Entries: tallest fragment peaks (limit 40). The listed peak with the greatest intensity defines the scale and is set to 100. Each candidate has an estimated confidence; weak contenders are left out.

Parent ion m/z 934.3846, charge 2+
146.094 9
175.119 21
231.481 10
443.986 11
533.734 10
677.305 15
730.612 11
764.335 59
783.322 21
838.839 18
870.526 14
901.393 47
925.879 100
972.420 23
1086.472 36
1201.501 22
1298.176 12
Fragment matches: [(175.119, "y1 +R"), (677.305, "y5"), (764.335, "y6 +S"), (901.393, "y7 +H"), (1086.472, "y9 +NA"), (1201.501, "y10 +D"), (783.322, "y13 2+ +SNY"), (838.839, "y14-NH3 2+")]
Peptide: SSQSNYDNAHSNMQER (0.99)
Modifications: none; Explained intensity: 54%; Bonds covered: 7 of 15; Source protein: Uncharacterized protein (TRIADDRAFT_58711, B3S3G3); Neutral mass: 1866.755 Da

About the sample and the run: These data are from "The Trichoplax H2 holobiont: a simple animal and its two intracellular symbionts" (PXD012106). The sample derives from Trichoplax sp. H2. Sample conditions: material: whole animals. Protease: trypsin. Run on Q Exactive, fragmented with HCD.